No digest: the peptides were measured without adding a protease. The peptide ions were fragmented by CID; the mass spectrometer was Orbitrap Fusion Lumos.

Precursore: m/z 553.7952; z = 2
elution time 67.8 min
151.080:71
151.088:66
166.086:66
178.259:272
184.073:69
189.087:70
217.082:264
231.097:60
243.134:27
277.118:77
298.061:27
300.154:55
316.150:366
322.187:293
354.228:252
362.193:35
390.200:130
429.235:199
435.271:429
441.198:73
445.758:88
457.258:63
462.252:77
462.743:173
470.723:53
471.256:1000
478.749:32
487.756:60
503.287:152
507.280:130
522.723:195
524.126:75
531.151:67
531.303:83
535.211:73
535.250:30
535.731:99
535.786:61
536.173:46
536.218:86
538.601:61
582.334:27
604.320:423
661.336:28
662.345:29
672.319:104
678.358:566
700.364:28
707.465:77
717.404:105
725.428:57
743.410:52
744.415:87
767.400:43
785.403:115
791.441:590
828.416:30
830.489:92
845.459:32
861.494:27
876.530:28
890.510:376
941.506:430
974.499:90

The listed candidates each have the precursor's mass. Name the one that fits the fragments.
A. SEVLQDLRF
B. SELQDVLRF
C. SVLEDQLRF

A: SEVLQDLRF. Matched b and y ions per candidate: 14 for A, 10 for B and 9 for C.

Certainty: 99%
Fragment annotation: {"b8++": 471.256, "y6": 791.441, "y5": 678.358, "b8": 941.506, "y3": 435.271, "y7": 890.510, "b3": 316.150, "y2": 322.187, "b2": 217.082, "b4": 429.235, "b8-NH3++": 462.743, "b7": 785.403, "b6": 672.319, "y7++": 445.758, "b8-H2O++": 462.252, "a2": 189.087, "y1": 166.086, "b7-H2O": 767.400, "y5-NH3": 661.336}